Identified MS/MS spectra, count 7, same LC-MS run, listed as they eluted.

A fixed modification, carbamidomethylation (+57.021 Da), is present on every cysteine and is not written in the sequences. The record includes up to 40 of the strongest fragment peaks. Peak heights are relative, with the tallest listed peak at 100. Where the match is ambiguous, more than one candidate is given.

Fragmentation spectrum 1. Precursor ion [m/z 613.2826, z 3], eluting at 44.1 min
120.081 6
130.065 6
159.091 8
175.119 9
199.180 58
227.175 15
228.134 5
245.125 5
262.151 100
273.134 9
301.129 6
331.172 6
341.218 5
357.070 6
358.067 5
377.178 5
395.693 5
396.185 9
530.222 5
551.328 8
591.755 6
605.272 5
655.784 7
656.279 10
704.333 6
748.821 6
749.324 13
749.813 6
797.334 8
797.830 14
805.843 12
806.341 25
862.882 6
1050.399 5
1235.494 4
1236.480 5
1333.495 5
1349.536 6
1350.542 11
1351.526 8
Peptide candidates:
  LLNWEEFDEQ(+0.98)RDSR 95%
  LLN(+0.98)WEEFDEQRDSR 5%
Mods: deamidation on Q10
Chemical formula: C79H116N22O29
Precursor mass error: -1.0 ppm
Explained intensity: 73%
Observed mass: 1836.826 Da
Stretches of unproven order: E6-D8, E9-R11
Identified fragments (first sequence):
120.081 6 immonium F
130.065 6 n/a
159.091 8 immonium W
175.119 9 y1
199.180 58 a2
227.175 15 b2
228.134 5 internal LN
245.125 5 y2-NH3
262.151 100 y2
273.134 9 internal NW-CO
301.129 6 internal NW
331.172 6 n/a
341.218 5 b3
357.070 6 n/a
358.067 5 n/a
377.178 5 y3
395.693 5 n/a
396.185 9 y6++
530.222 5 internal DEQ(+0.98)R
551.328 8 n/a
591.755 6 y9++
605.272 5 n/a
655.784 7 n/a
656.279 10 y10++
704.333 6 n/a
748.821 6 n/a
749.324 13 y11++
749.813 6 n/a
797.334 8 y12-H2O++
797.830 14 y12-NH3++
805.843 12 n/a
806.341 25 y12++
862.882 6 y13++
1050.399 5 n/a
1235.494 4 n/a
1236.480 5 n/a
1333.495 5 n/a
1349.536 6 n/a
1350.542 11 n/a
1351.526 8 n/a

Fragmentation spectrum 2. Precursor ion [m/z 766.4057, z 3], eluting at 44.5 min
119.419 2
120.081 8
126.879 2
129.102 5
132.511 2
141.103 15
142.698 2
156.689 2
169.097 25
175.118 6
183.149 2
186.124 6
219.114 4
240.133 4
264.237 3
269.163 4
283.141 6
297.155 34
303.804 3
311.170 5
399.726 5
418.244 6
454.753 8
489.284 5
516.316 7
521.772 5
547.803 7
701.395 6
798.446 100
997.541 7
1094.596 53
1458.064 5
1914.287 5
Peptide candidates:
  ENSLQKAFAAAAPAQPGQVLER as its M+1 isotope 90%
Mods: none
Chemical formula: C100H162N30O32
Explained intensity: 86%
Observed mass: 2296.195 Da (M+1 peak)
Stretches of unproven order: E1-A12, A14-Q15, G17-Q18, V19-E21
Identified fragments:
119.419 2 n/a
120.081 8 immonium F
126.879 2 n/a
129.102 5 n/a
132.511 2 n/a
141.103 15 internal AP-CO
142.698 2 n/a
156.689 2 n/a
169.097 25 internal AP
175.118 6 y1
183.149 2 n/a
186.124 6 n/a
219.114 4 internal AF
240.133 4 internal AAP
264.237 3 n/a
269.163 4 n/a
283.141 6 internal QPG
297.155 34 internal PAQ
303.804 3 n/a
311.170 5 internal AAAP
399.726 5 y7++
418.244 6 internal KAFA
454.753 8 y8-H2O++
489.284 5 n/a
516.316 7 y4
521.772 5 b10-H2O++
547.803 7 y10++
701.395 6 y6
798.446 100 y7
997.541 7 y9
1094.596 53 y10
1458.064 5 n/a
1914.287 5 n/a

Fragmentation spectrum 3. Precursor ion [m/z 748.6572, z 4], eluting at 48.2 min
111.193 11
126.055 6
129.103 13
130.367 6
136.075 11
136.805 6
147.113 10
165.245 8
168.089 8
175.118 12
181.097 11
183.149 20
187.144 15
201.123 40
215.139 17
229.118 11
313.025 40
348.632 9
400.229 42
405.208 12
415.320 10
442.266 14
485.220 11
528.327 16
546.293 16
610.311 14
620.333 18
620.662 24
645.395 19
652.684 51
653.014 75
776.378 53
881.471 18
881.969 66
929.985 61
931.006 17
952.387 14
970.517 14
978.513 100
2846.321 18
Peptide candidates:
  TLNLNAPTPIPPPITSHAGQEEALKPQR as its M+1 isotope 90%
Mods: none
Chemical formula: C132H216N38O41
Explained intensity: 59%
Observed mass: 2990.600 Da (M+1 peak)
Stretches of unproven order: T1-L2, N3-L4, N5-I10, P13-Q20, E21-L24, P26-Q27
Identified fragments:
111.193 11 n/a
126.055 6 n/a
129.103 13 n/a
130.367 6 n/a
136.075 11 n/a
136.805 6 n/a
147.113 10 n/a
165.245 8 n/a
168.089 8 n/a
175.118 12 y1
181.097 11 n/a
183.149 20 n/a
187.144 15 a2
201.123 40 n/a
215.139 17 b2
229.118 11 n/a
313.025 40 n/a
348.632 9 n/a
400.229 42 y3
405.208 12 n/a
415.320 10 n/a
442.266 14 b4
485.220 11 n/a
528.327 16 y4
546.293 16 n/a
610.311 14 b6-NH3
620.333 18 y17+++
620.662 24 y17+++ M+1
645.395 19 n/a
652.684 51 y18+++
653.014 75 y18+++ M+1
776.378 53 n/a
881.471 18 y16++
881.969 66 y16++ M+1
929.985 61 y17++
931.006 17 n/a
952.387 14 n/a
970.517 14 y8
978.513 100 y18++
2846.321 18 n/a

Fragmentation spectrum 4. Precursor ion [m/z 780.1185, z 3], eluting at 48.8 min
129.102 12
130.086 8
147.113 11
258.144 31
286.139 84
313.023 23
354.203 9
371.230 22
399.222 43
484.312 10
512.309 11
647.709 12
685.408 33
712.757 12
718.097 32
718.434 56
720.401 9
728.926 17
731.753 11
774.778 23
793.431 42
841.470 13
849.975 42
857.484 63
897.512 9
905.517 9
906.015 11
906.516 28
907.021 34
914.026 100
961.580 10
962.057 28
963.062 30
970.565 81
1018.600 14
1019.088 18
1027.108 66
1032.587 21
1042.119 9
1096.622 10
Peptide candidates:
  ADVLLLKEALRLERENSLQK 90%
Mods: none
Chemical formula: C102H180N30O32
Precursor mass error: -1.8 ppm
Explained intensity: 70%
Observed mass: 2337.334 Da
Stretches of unproven order: A1-D2, E8-L18
Identified fragments:
129.102 12 y1-H2O
130.086 8 y1-NH3
147.113 11 y1
258.144 31 a3
286.139 84 b3
313.023 23 n/a
354.203 9 n/a
371.230 22 y3-NH3
399.222 43 b4
484.312 10 a5
512.309 11 b5
647.709 12 n/a
685.408 33 n/a
712.757 12 n/a
718.097 32 y18+++
718.434 56 y18+++ M+1
720.401 9 y12-NH3++
728.926 17 n/a
731.753 11 n/a
774.778 23 n/a
793.431 42 y13++
841.470 13 n/a
849.975 42 n/a
857.484 63 y14++
897.512 9 n/a
905.517 9 y15-NH3++
906.015 11 y15-NH3++ M+1
906.516 28 n/a
907.021 34 n/a
914.026 100 y15++
961.580 10 n/a
962.057 28 y16-NH3++
963.062 30 n/a
970.565 81 y16++
1018.600 14 y17-NH3++
1019.088 18 n/a
1027.108 66 y17++
1032.587 21 b18++
1042.119 9 n/a
1096.622 10 b19++

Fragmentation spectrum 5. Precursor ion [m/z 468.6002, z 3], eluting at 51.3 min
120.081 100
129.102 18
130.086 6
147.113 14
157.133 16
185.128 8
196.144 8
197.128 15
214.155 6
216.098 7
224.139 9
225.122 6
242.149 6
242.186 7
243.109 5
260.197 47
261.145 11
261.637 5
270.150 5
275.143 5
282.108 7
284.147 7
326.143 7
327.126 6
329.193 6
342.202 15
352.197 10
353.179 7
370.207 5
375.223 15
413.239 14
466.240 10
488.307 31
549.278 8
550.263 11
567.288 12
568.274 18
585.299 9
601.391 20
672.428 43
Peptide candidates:
  QIQNTFAILDLK 99%
Mods: none
Chemical formula: C64H106N16O19
Precursor mass error: -2.3 ppm
Explained intensity: 82%
Observed mass: 1402.779 Da
Stretches of unproven order: Q1-I2, N4-T5
Identified fragments:
120.081 100 immonium F
129.102 18 y1-H2O
130.086 6 y1-NH3
147.113 14 y1
157.133 16 internal AI-CO
185.128 8 internal AI
196.144 8 n/a
197.128 15 n/a
214.155 6 a2
216.098 7 internal NT
224.139 9 b2-H2O
225.122 6 b2-NH3
242.149 6 b2
242.186 7 y2-H2O
243.109 5 internal QN
260.197 47 y2
261.145 11 n/a
261.637 5 n/a
270.150 5 n/a
275.143 5 n/a
282.108 7 n/a
284.147 7 n/a
326.143 7 n/a
327.126 6 n/a
329.193 6 n/a
342.202 15 internal ILD
352.197 10 b3-H2O
353.179 7 b3-NH3
370.207 5 b3
375.223 15 y3
413.239 14 internal AILD
466.240 10 b4-H2O
488.307 31 y4
549.278 8 n/a
550.263 11 n/a
567.288 12 b5-H2O
568.274 18 b5-NH3
585.299 9 b5
601.391 20 y5
672.428 43 y6

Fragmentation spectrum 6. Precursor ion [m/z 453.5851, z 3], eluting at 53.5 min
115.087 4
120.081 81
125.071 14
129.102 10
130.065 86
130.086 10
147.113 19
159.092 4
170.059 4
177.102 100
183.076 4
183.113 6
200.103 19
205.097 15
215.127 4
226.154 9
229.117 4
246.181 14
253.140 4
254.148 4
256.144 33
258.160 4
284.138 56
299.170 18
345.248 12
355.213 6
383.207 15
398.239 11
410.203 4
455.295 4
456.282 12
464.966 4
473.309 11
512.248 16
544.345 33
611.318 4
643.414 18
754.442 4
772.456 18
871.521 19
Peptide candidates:
  GFPWVEVAQVVK 99%
Mods: none
Chemical formula: C66H99N15O16
Precursor mass error: -4.4 ppm
Explained intensity: 74%
Observed mass: 1357.733 Da
Stretches of unproven order: G1-F2, P3-W4
Identified fragments:
115.087 4 n/a
120.081 81 immonium F
125.071 14 n/a
129.102 10 y1-H2O
130.065 86 n/a
130.086 10 y1-NH3
147.113 19 y1
159.092 4 immonium W
170.059 4 n/a
177.102 100 a2
183.076 4 n/a
183.113 6 n/a
200.103 19 internal AQ
205.097 15 b2
215.127 4 n/a
226.154 9 n/a
229.117 4 internal VE
246.181 14 y2
253.140 4 n/a
254.148 4 n/a
256.144 33 n/a
258.160 4 n/a
284.138 56 b3-H2O
299.170 18 internal VAQ
345.248 12 y3
355.213 6 n/a
383.207 15 internal PWV
398.239 11 internal VAQV
410.203 4 n/a
455.295 4 y4-H2O
456.282 12 y4-NH3
464.966 4 n/a
473.309 11 y4
512.248 16 internal PWVE
544.345 33 y5
611.318 4 internal PWVEV
643.414 18 y6
754.442 4 y7-H2O
772.456 18 y7
871.521 19 y8

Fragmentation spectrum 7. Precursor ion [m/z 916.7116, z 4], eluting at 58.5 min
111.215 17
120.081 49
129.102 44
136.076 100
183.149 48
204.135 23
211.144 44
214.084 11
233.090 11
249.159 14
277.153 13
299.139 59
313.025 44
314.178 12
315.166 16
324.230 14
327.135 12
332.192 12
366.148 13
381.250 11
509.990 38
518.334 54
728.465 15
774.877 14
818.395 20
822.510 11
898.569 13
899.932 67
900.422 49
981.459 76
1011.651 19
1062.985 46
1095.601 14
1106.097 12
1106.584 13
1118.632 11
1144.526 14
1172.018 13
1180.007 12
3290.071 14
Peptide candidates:
  KYLLPILGLFM(+15.99)AYYYYSANEEFRPEMLQGK 90%
Mods: oxidation on M11
Chemical formula: C174H255N37O46S2
Precursor mass error: -0.6 ppm
Explained intensity: 74%
Observed mass: 3662.817 Da
Stretches of unproven order: K1-L4, P5-I6, L7-G8, F10-A12, A18-L27, G29-K30
Identified fragments:
111.215 17 n/a
120.081 49 immonium F
129.102 44 y1-H2O
136.076 100 immonium Y
183.149 48 internal LP-CO
204.135 23 y2
211.144 44 internal LP
214.084 11 n/a
233.090 11 n/a
249.159 14 internal YL-CO
277.153 13 internal YL
299.139 59 internal YY-CO
313.025 44 n/a
314.178 12 n/a
315.166 16 y3-NH3
324.230 14 internal LLP
327.135 12 internal YY
332.192 12 y3
366.148 13 internal FM(+15.99)A
381.250 11 internal PILG
509.990 38 n/a
518.334 54 b4
728.465 15 b6
774.877 14 y13++
818.395 20 y14++
822.510 11 n/a
898.569 13 b8
899.932 67 y15++
900.422 49 n/a
981.459 76 y16++
1011.651 19 b9
1062.985 46 y17++
1095.601 14 n/a
1106.097 12 n/a
1106.584 13 n/a
1118.632 11 n/a
1144.526 14 y18++
1172.018 13 n/a
1180.007 12 n/a
3290.071 14 n/a

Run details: The sample comes from Homo sapiens. The digesting enzyme was trypsin. Fragmentation was carried out by HCD.